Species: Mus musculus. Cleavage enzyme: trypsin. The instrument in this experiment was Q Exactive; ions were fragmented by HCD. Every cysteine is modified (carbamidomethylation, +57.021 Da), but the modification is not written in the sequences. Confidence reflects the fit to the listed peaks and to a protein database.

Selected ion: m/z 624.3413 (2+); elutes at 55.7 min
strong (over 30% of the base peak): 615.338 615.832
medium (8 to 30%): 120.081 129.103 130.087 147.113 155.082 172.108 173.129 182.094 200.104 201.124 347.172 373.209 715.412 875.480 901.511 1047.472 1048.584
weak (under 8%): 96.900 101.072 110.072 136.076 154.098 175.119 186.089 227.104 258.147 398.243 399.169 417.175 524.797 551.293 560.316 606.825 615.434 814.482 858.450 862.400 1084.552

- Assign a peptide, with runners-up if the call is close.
  QAFSVSRVPEK [firm, 99%]

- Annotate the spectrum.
  101.072 a1, 120.081 F immonium, 129.103 y1-H2O, 130.087 y1-NH3, 147.113 y1, 172.108 a2, 182.094 b2-H2O, 200.104 b2, 227.104 internal PE, 258.147 y2-H2O, 347.172 b3, 373.209 y3, 417.175 b4-NH3, 524.797 y9^2+, 551.293 b10^2+, 560.316 y10^2+, 615.338 prec-H2O^2+, 615.832 prec-NH3^2+, 715.412 y6, 814.482 y7, 858.450 b8-NH3, 875.480 b8, 901.511 y8, 1048.584 y9, 1084.552 b10-NH3

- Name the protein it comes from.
  All-trans-retinol 13,14-reductase (Retsat, Q64FW2), residues 56 to 66.

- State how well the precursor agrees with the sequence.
  The computed m/z is 624.3408; the error is therefore +0.9 ppm.